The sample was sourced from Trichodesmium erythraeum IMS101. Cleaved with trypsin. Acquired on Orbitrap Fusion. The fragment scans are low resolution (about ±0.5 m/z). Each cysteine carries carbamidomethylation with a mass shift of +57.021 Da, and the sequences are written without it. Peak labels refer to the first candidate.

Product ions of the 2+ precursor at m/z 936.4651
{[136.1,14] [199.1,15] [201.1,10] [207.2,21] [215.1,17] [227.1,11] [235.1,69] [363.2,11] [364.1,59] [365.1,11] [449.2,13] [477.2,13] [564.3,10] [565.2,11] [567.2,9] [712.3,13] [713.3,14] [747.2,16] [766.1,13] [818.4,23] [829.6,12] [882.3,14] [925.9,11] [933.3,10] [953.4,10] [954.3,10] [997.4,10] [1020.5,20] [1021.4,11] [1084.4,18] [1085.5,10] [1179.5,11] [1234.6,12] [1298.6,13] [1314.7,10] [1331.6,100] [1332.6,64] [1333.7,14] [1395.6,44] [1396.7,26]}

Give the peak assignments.
y5 (712.3) | y7 (882.3) | y8 (997.4) | y9 (1084.4) | y11 (1298.6) | y12 (1395.6) | b2 (235.1) | b3 (364.1) | b4 (477.2) | y10-18 (1179.5) | a4 (449.2) | b3 M+1 (365.1) | y9 M+1 (1085.5) | y12 M+1 (1396.7)

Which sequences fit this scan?
YAEIPTISDAVYM[Oxidation]QVR
Conf.: 99%